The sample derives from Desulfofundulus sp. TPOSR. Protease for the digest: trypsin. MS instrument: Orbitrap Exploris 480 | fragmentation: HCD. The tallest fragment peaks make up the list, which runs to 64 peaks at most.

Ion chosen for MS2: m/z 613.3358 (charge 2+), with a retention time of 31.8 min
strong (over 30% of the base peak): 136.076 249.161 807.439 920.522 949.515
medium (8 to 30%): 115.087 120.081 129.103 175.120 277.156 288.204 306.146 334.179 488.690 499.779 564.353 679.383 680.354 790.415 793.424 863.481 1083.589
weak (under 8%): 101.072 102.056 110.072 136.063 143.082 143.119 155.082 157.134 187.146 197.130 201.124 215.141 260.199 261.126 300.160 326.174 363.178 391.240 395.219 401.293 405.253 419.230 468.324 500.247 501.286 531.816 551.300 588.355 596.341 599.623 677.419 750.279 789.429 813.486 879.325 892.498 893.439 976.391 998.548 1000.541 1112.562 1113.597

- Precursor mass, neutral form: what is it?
  1224.657 Da, from (m/z − 1.00728) × 2.

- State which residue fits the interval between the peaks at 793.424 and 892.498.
  Observed 99.074, residue mass 99.068, matched to valine (V).

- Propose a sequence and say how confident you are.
  IYGVLETQFR, very high

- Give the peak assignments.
  imm Q at 101.072, imm E at 102.056, imm F at 120.081, imm Y at 136.076, y1 at 175.120, a2 at 249.161, b2 at 277.156, b3 at 334.179, y4 at 551.300, y6 at 793.424, y7 at 892.498, y8 at 949.515, y9 at 1112.562

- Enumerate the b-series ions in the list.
  b2 and b3.

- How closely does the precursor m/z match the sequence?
  Theory gives m/z 613.3324; the error is then +5.5 ppm.